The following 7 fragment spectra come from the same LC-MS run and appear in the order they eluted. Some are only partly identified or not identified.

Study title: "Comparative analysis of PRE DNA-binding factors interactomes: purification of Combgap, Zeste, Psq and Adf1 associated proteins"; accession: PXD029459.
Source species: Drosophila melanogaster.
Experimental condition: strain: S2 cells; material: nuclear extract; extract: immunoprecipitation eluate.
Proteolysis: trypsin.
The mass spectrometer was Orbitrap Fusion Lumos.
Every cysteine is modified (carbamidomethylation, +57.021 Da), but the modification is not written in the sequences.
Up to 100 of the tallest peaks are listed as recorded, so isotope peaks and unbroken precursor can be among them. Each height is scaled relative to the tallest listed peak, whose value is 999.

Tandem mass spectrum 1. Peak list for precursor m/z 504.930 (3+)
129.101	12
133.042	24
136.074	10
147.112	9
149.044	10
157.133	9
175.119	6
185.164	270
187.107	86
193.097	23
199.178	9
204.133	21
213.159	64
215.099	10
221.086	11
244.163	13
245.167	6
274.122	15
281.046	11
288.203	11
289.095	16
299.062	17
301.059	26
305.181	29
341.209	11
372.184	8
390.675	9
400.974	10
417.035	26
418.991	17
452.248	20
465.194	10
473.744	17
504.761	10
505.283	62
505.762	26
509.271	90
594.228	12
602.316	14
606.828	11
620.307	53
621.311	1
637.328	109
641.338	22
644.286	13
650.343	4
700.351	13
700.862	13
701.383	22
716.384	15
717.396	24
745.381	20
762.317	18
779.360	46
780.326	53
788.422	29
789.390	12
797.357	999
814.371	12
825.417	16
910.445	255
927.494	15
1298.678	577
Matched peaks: 175.119 [y1] | 288.203 [y2] | 602.316 [y5] | 701.383 [y6] | 927.494 [y8] | 1298.678 [y11] | 215.099 [b2] | 910.445 [y8-NH3] | 641.338 [y11-NH3++] | 187.107 [a2]
Likeliest peptide: DVSQRPEVGQELR
ID confidence: 0.80
Probably mixed in: VICQGFTGK (2+), giving 147.112 [y1] | 204.133 [y2] | 213.159 [b2] | 305.181 [y3] | 452.248 [y4] | 509.271 [y5] | 637.328 [y6] | 797.357 [y7]

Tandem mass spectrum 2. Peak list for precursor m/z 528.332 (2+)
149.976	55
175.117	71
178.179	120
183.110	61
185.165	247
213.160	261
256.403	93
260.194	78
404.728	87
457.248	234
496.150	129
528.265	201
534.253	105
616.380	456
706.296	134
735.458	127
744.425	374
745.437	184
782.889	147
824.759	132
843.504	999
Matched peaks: 175.117 [y1] | 616.380 [y6] | 744.425 [y7] | 843.504 [y8] | 213.160 [b2] | 185.165 [a2]
Likeliest peptide: VIVQSGAIIR
ID confidence: 0.90
Protein match: Dynactin subunit 5 (DCTN5-p25, Q9VJQ6)
Residues whose order the peaks leave open: V1-I2, S5-I9

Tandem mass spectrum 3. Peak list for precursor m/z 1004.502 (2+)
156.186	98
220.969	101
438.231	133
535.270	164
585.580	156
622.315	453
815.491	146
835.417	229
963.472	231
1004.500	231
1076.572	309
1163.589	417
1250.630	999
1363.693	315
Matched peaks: 535.270 [y5] | 622.315 [y6] | 835.417 [y8] | 963.472 [y9] | 1076.572 [y10] | 1163.589 [y11] | 1250.630 [y12] | 1363.693 [y13]
Likeliest peptide: LAGSSNDLSSLQNVSASTTR
ID confidence: 0.90
Protein match: Protein lava lamp (lva, Q8MSS1)
Residues whose order the peaks leave open: L1-D7, N13-V14, A16-R20

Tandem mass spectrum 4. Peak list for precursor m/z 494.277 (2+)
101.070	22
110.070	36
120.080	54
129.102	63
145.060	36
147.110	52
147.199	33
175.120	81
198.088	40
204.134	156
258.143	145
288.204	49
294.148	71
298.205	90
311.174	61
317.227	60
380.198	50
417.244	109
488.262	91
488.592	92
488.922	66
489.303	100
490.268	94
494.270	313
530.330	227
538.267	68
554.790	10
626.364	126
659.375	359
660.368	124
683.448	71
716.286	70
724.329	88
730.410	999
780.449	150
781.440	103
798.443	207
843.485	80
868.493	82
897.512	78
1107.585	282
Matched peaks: 175.120 [y1] | 288.204 [y2] | 417.244 [y3] | 530.330 [y4] | 659.375 [y5] | 730.410 [y6] | 843.485 [y7] | 145.060 [b2] | 258.143 [b3] | 311.174 [b4-H2O]
Likeliest peptide: SGLAELELR
ID confidence: 0.99
Protein match: Pyridoxal-dependent decarboxylase domain-containing protein 1 (Dmel\CG1486, Q9VRG8)
Residues whose order the peaks leave open: S1-G2

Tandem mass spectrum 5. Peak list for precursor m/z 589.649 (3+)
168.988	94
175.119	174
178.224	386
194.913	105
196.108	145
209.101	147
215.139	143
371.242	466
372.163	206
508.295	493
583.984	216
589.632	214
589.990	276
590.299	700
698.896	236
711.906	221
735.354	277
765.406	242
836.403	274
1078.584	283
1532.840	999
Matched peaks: 175.119 [y1] | 371.242 [y3] | 508.295 [y4] | 1078.584 [y9] | 1532.840 [y13] | 372.163 [b3] | 583.984 [p-NH3+++] | 209.101 [internal HA]
Likeliest peptide: SFHAFVTEINLHPVR
ID confidence: 0.90
Protein match: LD35289p (Dmel\CG8003, Q9VTB0)
Residues whose order the peaks leave open: S1-F2, A4-V6, T7-L11, P13-V14

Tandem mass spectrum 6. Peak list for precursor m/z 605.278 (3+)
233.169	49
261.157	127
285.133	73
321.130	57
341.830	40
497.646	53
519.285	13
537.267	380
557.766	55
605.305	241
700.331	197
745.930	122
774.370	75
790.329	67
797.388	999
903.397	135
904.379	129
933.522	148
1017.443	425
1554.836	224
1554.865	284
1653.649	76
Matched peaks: 261.157 [y2] | 537.267 [y4] | 700.331 [y5] | 797.388 [y6] | 774.370 [b6] | 903.397 [b7] | 1017.443 [b8] | 285.133 [internal FH]
Likeliest peptide: INFHFDENPYFENK
ID confidence: 0.90
Protein match: Protein SET (Set, P53997)
Residues whose order the peaks leave open: I1-D6, F11-E12, N13-K14

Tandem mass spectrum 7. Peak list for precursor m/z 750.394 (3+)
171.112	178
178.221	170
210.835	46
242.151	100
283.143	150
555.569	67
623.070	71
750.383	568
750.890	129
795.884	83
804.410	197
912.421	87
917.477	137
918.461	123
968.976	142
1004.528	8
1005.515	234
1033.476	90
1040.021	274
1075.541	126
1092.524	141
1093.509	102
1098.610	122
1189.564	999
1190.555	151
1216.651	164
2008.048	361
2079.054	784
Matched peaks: 804.410 [y7] | 917.477 [y8] | 1216.651 [y11] | 2008.048 [y18] | 1004.528 [y18++] | 2079.054 [y19] | 1040.021 [y19++] | 1075.541 [y20++] | 171.112 [b2] | 242.151 [b3]
Likeliest peptide: VAAALENNHLAEVINQCIAAK
ID confidence: 0.90
Residues whose order the peaks leave open: A4-L10, A11-V13, N15-K21